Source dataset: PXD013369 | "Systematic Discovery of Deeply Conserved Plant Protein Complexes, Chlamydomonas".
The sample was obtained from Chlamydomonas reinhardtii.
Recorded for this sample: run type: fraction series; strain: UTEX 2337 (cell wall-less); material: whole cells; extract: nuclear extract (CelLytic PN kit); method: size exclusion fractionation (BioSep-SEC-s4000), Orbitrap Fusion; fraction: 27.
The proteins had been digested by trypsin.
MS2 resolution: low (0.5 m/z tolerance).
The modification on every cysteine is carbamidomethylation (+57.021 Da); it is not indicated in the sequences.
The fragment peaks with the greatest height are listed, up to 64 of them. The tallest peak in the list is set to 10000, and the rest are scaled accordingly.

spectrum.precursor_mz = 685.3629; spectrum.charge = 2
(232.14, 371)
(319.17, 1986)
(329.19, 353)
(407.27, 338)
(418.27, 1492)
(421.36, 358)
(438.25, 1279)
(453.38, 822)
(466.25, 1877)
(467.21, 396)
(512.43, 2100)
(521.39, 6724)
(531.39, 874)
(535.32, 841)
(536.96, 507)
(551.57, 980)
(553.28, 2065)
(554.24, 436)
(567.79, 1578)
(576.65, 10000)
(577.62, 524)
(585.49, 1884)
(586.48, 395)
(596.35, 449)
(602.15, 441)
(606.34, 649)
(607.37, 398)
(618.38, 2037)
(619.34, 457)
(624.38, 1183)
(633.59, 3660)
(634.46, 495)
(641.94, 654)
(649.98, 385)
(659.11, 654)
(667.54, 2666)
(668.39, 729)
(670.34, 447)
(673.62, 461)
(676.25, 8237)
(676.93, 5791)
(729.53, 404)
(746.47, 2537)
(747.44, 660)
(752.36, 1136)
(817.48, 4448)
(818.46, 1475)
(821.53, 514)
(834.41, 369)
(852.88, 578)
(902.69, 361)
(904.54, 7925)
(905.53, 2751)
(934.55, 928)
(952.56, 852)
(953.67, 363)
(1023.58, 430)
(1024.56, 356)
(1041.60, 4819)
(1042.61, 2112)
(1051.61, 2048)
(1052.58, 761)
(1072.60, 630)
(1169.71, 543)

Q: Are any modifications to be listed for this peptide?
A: No, none to report.

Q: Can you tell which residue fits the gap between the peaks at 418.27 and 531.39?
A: The observed gap, 113.12, agrees with the residue mass of leucine or isoleucine (L/I), 113.08.

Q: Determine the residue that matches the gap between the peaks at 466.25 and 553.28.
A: Gap 87.03: serine (S), residue mass 87.03.

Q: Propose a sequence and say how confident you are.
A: SLQHSAQSLVSGR
Probability correct: 0.99
Alternatives: none

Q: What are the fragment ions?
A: y2 232.14, y3 319.17, y4 418.27, y5 531.39, y6 618.38, y7 746.47, y8 817.48, y9 904.54, y10 1041.60, y10²⁺ 521.39, y11 1169.71, y11²⁺ 585.49, y12²⁺ 641.94, b3 329.19, b4 466.25, b5 553.28, b6 624.38, b7 752.36, b9 952.56, b10 1051.61, y10-H2O²⁺ 512.43, b5-H2O 535.32, b6-H2O 606.34, b8-H2O 821.53, b9-H2O 934.55, a4 438.25, a6 596.35, prec-H2O²⁺ 676.25, b4 13C 467.21, b5 13C 554.24, y6 13C 619.34, y7 13C 747.44, y8 13C 818.46, y9 13C 905.53, b9 13C 953.67, y10 13C 1042.61, b10 13C 1052.58